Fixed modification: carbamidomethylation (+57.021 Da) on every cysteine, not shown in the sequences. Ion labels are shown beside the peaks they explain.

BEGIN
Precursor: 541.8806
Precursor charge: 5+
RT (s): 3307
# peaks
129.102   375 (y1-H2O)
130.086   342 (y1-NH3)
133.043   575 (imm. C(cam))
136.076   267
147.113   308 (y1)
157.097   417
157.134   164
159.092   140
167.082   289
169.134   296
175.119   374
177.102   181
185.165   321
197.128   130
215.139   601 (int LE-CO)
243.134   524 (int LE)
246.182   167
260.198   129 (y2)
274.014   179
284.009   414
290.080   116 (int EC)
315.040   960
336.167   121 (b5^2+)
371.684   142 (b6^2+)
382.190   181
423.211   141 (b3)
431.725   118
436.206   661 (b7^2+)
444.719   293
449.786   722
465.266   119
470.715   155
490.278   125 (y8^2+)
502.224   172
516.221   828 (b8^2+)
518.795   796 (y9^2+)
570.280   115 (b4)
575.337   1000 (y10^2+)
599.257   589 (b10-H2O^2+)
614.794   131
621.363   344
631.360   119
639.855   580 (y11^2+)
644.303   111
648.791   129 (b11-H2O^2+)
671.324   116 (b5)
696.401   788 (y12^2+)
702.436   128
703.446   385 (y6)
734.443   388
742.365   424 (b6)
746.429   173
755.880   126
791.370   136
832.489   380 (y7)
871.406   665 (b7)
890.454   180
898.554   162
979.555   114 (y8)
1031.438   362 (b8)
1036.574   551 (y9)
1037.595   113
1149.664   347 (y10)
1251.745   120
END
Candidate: RHEFTAECPSVLELGFETVRSLK - secure
Modifications: only the fixed ones | Formula: C119H189N33O37S | Monoisotopic mass: 2704.3643 Da | Bonds covered: 15 of 22 | Order not fixed by the main ion series: R1-E3, P9-V11, T18-S21

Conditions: Source organism: Homo sapiens. Proteolysis was carried out with trypsin. Which instrument and fragmentation? Q Exactive and HCD.